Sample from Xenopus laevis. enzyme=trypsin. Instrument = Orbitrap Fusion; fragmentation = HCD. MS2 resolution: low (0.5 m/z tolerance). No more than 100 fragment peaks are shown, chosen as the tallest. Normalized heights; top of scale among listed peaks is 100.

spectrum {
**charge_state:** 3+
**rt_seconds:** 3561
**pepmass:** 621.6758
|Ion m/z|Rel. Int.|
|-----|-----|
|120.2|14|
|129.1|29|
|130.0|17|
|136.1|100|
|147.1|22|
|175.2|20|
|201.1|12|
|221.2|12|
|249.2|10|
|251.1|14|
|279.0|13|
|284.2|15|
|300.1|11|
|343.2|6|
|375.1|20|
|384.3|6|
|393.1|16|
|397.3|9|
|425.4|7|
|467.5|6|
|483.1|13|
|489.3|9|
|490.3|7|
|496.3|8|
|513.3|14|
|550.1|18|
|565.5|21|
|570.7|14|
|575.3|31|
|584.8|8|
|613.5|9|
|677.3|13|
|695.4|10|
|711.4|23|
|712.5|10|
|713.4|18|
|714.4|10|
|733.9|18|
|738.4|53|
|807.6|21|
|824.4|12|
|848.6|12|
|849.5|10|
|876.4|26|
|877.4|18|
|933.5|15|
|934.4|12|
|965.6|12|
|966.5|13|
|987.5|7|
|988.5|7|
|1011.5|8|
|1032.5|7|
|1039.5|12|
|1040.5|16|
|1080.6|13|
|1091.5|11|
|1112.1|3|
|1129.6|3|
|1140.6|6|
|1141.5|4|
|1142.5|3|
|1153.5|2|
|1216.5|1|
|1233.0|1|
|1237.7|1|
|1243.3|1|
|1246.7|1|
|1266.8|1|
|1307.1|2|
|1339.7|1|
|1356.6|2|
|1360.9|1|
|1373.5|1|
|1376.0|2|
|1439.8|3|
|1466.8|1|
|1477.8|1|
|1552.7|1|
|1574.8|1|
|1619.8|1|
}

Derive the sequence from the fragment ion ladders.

A neutral mass of 1862.006 Da follows from the precursor at m/z 621.6758 with charge 3+.

y ladder as read from the C-terminus, with water plus a proton (19.018) as the base:
y1 147.1: +128.1 = K/Q
y2 284.2: +137.1 = H
y3 397.3: +113.1 = L/I
y4 496.3: +99.0 = V
y6 711.4: +215.1 = possibly K/Q + S, or N + T
y7 824.4: +113.0 = L/I
y8 987.5: +163.1 = Y
y10 1237.7: +250.2 = possibly C + F, or C + M(+15.99), or H + L/I, or S + Y
From the last y ion to the intact peptide (MH+): 625.3 = a gap, left open

b series (read from the N-terminus; start 1.007, a proton):
b? 384.3: +383.3 = a gap, left open
b? 513.3: +129.0 = E
b? 713.4: +200.1 = possibly A + E, or C + P, or L/I + S, or T + V
b? 876.4: +163.0 = Y
b? 1039.5: +163.1 = Y
b? 1466.8: +427.3 = a gap, left open
From the last b ion to the whole peptide (MH+ - H2O): 378.2 = a gap, left open

From b 513.3, y 1237.7 and the neutral mass: 113.0 = L/I
From b 713.4, y 1237.7 and the neutral mass: 87.1 = S

Putting the steps together: <383.3>ELSYYL<215.1>VLH(K/Q). This is not a full sequence. Any L could be I.

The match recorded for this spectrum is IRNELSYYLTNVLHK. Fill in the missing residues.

The gap of 383.3 is IRN, calculated 383.228.
The gap of 215.1 is TN, calculated 215.091.
Peptide mass: 1862.005 Da (calculated).

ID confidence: very strong
Peak assignments: 147.1 is y1, 284.2 is y2, 397.3 is y3, 496.3 is y4, 711.4 is y6, 824.4 is y7, 987.5 is y8, 1237.7 is y10, 384.3 is b3, 513.3 is b4, 713.4 is b6, 876.4 is b7, 1039.5 is b8, 1466.8 is b12, 733.9 is b12^2+, 129.1 is y1-H2O, 695.4 is b6-H2O, 1011.5 is a8, 136.1 is imm(Y), 712.5 is y6 M+1, 714.4 is b6 M+1, 877.4 is b7 M+1